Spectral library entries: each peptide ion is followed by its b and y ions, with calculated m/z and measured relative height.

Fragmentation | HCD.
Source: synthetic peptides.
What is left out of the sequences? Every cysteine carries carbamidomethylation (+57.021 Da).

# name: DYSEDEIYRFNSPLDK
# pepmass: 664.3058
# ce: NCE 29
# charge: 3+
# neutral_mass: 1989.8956
# m/z	height	Annotation
147.113	11	y1
262.140	8	y2
279.098	14	b2
366.130	2	b3
472.277	6	y4
488.764	1	y8^2+
559.309	3	y5
570.296	5	y9^2+
626.838	7	y10^2+
673.352	1	y6
691.359	11	y11^2+
748.873	20	y12^2+
813.394	18	y13^2+
820.420	2	y7
856.910	100	y14^2+
938.442	1	y15^2+
976.521	1	y8

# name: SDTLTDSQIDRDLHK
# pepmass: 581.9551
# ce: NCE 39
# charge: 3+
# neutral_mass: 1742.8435
# m/z	height	Annotation
147.113	35	y1
203.066	100	b2
284.172	40	y2
304.114	52	b3
397.256	20	y3
417.198	2	b4
512.283	5	y4
518.246	2	b5
556.296	28	y9^2+
613.810	13	y10^2+
664.334	35	y11^2+
668.384	23	y5
720.876	10	y12^2+
771.400	6	y13^2+
783.411	19	y6
896.495	21	y7
1024.553	6	y8
1111.585	18	y9
1226.612	9	y10
1327.660	11	y11

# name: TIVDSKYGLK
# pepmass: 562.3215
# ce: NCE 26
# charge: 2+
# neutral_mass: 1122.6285
# m/z	height	Annotation
147.113	21	y1
215.139	63	b2
260.197	3	y2
314.207	7	b3
317.218	3	y3
429.234	3	b4
455.256	53	y8^2+
480.282	7	y4
511.798	14	y9^2+
810.436	34	y7
909.504	100	y8